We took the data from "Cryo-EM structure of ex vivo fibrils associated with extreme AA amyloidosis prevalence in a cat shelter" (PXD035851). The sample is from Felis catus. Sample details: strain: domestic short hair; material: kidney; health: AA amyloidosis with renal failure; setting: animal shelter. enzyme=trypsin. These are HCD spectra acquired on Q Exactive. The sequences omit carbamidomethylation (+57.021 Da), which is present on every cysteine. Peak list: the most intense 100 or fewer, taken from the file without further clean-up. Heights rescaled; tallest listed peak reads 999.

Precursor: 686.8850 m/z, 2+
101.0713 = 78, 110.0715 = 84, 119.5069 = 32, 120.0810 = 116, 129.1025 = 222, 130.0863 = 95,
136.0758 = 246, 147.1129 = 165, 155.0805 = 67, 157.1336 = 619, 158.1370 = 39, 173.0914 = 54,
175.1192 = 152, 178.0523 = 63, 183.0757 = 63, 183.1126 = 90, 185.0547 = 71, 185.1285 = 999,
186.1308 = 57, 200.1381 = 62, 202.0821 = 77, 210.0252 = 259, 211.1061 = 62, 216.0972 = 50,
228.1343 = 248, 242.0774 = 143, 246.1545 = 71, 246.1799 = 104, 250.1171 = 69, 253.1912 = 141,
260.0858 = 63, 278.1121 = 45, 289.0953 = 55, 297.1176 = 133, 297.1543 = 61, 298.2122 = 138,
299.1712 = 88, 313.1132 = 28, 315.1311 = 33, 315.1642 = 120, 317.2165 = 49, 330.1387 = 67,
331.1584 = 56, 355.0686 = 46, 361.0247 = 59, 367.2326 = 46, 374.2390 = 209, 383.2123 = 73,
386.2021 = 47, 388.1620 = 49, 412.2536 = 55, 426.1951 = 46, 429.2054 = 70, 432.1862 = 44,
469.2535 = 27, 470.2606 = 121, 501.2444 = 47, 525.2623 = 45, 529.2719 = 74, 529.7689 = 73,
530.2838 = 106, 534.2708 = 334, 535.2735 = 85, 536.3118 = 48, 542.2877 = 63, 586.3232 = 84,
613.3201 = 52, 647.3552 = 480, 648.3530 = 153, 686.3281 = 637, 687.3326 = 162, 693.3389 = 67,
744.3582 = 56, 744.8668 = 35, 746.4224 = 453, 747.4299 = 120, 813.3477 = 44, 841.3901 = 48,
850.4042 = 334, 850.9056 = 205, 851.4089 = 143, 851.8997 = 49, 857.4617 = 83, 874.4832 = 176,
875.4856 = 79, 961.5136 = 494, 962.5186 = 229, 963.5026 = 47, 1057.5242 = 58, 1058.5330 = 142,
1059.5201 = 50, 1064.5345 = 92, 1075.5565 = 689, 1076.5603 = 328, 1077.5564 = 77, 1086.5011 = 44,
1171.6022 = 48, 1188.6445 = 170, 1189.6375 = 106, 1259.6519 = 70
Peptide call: IAINSQVLCGAVK
Chance of being right: 99%
Chemical formula: C59H105N17O18S; Error: +0.7 ppm; Matched intensity: 60%; Backbone bonds with an ion: 11 of 12; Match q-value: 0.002; From protein: Complement C3 (C3, A0ABI8ASK7); Taxon: Felis catus; Peptide ends: one end was not made by the enzyme; Order not shown by the fragments: I1-A2
Fragment assignments: 147.1129 -> y1, 246.1799 -> y2, 317.2165 -> y3, 374.2390 -> y4, 534.2708 -> y5, 647.3552 -> y6, 746.4224 -> y7, 874.4832 -> y8, 961.5136 -> y9, 1075.5565 -> y10, 1188.6445 -> y11, 185.1285 -> b2, 298.2122 -> b3, 412.2536 -> b4, 129.1025 -> y1-H2O, 130.0863 -> y1-NH3, 857.4617 -> y8-NH3, 1058.5330 -> y10-NH3, 529.2719 -> y10-H2O²⁺, 157.1336 -> a2, 200.1381 -> int. IN-CO, 202.0821 -> int. NS, 216.0972 -> int. SQ, 228.1343 -> int. IN, 289.0953 -> int. CGA, 297.1543 -> int. INS-H2O, 299.1712 -> int. AIN, 315.1642 -> int. INS, 330.1387 -> int. NSQ, 386.2021 -> int. AINS, 388.1620 -> int. CGAV, 101.0713 -> Q immonium, 158.1370 -> a2 iso1, 186.1308 -> b2 iso1, 529.7689 -> y10-H2O²⁺ iso1, 535.2735 -> y5 iso1, 648.3530 -> y6 iso1, 747.4299 -> y7 iso1, 875.4856 -> y8 iso1, 962.5186 -> y9 iso1, 1076.5603 -> y10 iso1, 1077.5564 -> y10 iso2, 1189.6375 -> y11 iso1